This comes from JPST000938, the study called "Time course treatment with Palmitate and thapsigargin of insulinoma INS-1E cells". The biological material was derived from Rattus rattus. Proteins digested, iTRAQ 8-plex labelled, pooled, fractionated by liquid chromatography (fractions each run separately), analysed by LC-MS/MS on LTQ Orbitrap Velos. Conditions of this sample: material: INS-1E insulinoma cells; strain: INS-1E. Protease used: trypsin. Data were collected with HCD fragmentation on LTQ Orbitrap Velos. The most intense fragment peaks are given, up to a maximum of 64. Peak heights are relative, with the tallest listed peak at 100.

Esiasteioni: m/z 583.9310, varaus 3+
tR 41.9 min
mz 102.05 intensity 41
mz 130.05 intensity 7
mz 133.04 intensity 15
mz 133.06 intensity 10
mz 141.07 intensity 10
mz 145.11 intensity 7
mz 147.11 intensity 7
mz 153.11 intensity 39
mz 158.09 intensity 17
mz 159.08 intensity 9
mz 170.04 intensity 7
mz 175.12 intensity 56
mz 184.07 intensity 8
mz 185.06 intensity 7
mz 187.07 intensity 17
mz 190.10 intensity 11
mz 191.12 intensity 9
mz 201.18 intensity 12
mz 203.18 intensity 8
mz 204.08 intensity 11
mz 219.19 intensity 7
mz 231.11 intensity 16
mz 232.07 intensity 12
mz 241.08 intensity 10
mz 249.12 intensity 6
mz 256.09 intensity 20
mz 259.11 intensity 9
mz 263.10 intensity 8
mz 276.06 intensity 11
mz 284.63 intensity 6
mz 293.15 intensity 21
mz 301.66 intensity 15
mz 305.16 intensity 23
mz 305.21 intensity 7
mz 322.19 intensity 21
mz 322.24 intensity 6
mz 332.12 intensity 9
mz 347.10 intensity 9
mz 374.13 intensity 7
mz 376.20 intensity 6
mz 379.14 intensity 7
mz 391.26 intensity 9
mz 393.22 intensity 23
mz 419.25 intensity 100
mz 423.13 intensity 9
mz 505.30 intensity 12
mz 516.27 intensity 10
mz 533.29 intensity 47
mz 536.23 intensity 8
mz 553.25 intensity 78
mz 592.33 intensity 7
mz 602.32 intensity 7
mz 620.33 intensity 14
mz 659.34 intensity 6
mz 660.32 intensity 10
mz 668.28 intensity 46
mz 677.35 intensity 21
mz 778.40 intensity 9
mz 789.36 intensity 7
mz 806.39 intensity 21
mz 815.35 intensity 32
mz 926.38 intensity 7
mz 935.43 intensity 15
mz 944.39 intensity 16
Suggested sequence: (itraq8)-NNSGEEFDC(cam)AFR
Chance of being right: 0.99
Molecular formula: C66[13C]7H108N21[15N]O26S
Explained intensity: 74%
Bonds covered: 11 of 11
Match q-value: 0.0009
Source protein: tRNA (cytosine(34)-C(5))-methyltransferase (Nsun2, D4A3S8)
Measured neutral mass: 1748.771 Da
Order taken from the database: none
What each peak is:
419.25: b_1
553.25: y_4
175.12: y_1
533.29: b_2
668.28: y_5
102.05: imm. E
815.35: y_6
305.16: y_2-NH3
393.22: y_3
322.19: y_2
806.39: b_5
677.35: b_4
187.07: GE internal
158.09: y_1-NH3
944.39: y_7
935.43: b_6
133.04: imm. C(cam)
620.33: b_3
232.07: C(cam)A internal
505.30: a_2
276.06: DC(cam) internal
204.08: C(cam)A-CO internal
660.32: b_4-NH3
516.27: b_2-NH3
778.40: a_5
159.08: GE-CO internal
347.10: DC(cam)A internal
423.13: FDC(cam) internal
391.26: a_1
263.10: FD internal
536.23: y_4-NH3
926.38: y_7-H2O
305.21: tag ion
592.33: a_3
789.36: b_5-NH3
602.32: b_3-H2O
379.14: C(cam)AF internal
376.20: y_3-NH3
659.34: b_4-H2O